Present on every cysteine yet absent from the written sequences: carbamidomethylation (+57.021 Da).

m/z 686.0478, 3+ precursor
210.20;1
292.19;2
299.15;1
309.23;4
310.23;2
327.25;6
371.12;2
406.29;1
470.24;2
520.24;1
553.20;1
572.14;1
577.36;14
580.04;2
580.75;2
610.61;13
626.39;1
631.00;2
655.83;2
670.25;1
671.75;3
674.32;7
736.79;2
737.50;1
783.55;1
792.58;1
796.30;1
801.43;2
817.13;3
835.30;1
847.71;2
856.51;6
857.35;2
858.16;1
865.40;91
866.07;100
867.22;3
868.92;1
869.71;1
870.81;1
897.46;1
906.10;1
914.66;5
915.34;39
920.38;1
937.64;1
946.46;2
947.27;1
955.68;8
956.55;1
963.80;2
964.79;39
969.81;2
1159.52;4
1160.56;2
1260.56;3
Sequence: KVVPCLVTPVTGRENSTAK (99%)
Modifications: only the fixed ones
Calculated monoisotopic mass: 2055.1147 Da
Error: +3.4 ppm
Cleavages seen: 5 of 18
Species: Homo sapiens
Residues whose order the peaks leave open: P4-V7, P9-K19
Ion assignments: 309.23 is b3-H2O, 327.25 is b3, 577.36 is y16+++, 580.75 is y11++, 610.61 is y17+++, 631.00 is y12++, 856.51 is y16-H2O++, 865.40 is y16++, 915.34 is y17++, 964.79 is y18++, 1159.52 is y11, 1160.56 is y11 isotope, 1260.56 is y12

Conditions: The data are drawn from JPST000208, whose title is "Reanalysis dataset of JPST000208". The biological material was derived from Homo sapiens. Experimental condition: material: cultured cells; health: colorectal cancer; mixed cell lines: SW480 (non-metastatic) and SW620 (metastatic). Digestion protease: trypsin. The measurements were made on LTQ Orbitrap Velos. Fragment m/z values are accurate only to about 0.5.